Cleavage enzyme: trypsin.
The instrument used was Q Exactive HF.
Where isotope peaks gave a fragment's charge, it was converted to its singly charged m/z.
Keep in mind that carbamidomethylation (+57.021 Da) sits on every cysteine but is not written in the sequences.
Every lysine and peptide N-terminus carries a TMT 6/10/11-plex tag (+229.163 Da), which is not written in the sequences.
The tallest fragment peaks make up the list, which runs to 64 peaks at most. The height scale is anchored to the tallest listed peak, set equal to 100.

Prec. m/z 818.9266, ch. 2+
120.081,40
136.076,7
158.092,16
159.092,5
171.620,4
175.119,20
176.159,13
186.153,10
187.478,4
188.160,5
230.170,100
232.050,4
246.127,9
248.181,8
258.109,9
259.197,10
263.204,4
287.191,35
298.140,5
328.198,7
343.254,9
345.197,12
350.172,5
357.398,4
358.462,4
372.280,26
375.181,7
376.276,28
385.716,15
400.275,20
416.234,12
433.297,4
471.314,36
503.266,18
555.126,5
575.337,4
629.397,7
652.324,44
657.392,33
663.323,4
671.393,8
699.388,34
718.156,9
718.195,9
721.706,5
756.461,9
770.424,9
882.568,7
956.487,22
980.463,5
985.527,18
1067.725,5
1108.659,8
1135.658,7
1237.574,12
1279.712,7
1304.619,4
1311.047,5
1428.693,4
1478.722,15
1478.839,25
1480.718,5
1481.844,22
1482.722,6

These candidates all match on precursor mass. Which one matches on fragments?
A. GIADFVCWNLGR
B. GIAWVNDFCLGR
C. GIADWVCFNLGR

Final answer: B, GIAWVNDFCLGR. Ion matches (b and y): 5 for A, 10 for B and 5 for C.

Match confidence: high, 99%
Ion assignments: [(120.081, "imm. F"), (158.092, "y1-NH3"), (159.092, "imm. W"), (175.119, "y1"), (230.170, "cleaved tag"), (259.197, "a1"), (287.191, "b1"), (328.198, "y3-NH3"), (372.280, "a2"), (400.275, "b2"), (471.314, "b3"), (629.397, "a4"), (652.324, "y5"), (657.392, "b4"), (756.461, "b5"), (980.463, "y8"), (985.527, "b7"), (1237.574, "y10")]